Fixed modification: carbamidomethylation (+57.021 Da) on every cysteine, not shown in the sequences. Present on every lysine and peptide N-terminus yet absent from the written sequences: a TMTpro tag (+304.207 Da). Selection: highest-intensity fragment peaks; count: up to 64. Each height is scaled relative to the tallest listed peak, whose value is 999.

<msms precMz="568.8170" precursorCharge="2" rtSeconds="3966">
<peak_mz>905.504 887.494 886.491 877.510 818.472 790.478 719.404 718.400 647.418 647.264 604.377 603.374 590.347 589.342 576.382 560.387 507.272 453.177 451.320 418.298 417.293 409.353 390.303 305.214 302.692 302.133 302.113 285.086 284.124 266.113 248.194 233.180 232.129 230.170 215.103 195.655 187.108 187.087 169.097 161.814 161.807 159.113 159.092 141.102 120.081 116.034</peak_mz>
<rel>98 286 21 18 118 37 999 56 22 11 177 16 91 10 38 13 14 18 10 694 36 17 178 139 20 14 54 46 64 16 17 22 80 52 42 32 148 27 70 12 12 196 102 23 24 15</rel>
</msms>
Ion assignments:
116.034 y1-NH3
159.092 imm(W)
159.113 internal-VS-CO
169.097 internal-VS-H2O
187.108 internal-VS
215.103 y2-NH3
232.129 y2
302.113 internal-WD
302.133 y3-NH3
305.214 intact tag
390.303 a1
418.298 b1
576.382 a2
604.377 b2
719.404 b3
790.478 a4
818.472 b4
877.510 a5
887.494 b5-H2O
905.504 b5
Peptide call: IWDVSVN
Confidence in the match: 95%
Formula: C46[13C]7H82N10[15N]2O15
Calculated monoisotopic mass: 1135.6198 Da
Precursor mass error: -0.3 ppm
Explained intensity: 83%
Bonds covered: 5 of 6
Species: Homo sapiens
Order taken from the database: V6-N7

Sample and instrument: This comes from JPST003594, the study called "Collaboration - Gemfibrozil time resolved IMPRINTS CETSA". Species: Homo sapiens. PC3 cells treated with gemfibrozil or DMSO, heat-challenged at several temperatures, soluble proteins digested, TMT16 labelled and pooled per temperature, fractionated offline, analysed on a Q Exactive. Sample conditions: strain: PC3; fraction: 12. Proteins were digested with trypsin. The spectra come from Q Exactive, and fragmentation was by HCD.